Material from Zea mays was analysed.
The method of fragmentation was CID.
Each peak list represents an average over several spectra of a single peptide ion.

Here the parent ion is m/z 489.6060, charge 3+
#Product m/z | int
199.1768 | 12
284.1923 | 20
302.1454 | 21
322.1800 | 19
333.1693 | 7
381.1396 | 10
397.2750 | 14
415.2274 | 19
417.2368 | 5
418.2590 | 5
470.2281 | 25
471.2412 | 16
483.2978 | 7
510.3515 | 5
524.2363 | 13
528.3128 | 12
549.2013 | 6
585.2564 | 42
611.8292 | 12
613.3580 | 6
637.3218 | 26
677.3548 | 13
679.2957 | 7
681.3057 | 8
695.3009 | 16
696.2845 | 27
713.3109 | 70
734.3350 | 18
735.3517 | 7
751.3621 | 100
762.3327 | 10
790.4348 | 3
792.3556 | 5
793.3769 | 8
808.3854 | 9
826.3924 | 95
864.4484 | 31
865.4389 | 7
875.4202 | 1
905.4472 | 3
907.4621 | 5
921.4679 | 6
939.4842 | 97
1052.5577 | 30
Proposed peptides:
- IMGLLLIQDHGEK, almost certain
Modifications: none
Molecular formula: C65H111N17O19S
Share of listed intensity explained: 62%
Bond coverage: 10 of 12
Stretches of unproven order: G11-K13
Assignments: 333.1693 (y3); 470.2281 (y4); 585.2564 (y5); 713.3109 (y6); 826.3924 (y7); 939.4842 (y8); 1052.5577 (y9); 611.8292 (y11++); 677.3548 (y12++); 302.1454 (b3); 415.2274 (b4); 528.3128 (b5); 695.3009 (y6-H2O); 696.2845 (y6-NH3); 808.3854 (y7-H2O); 921.4679 (y8-H2O); 284.1923 (internal-GLL); 381.1396 (internal-QDH); 397.2750 (internal-GLLL)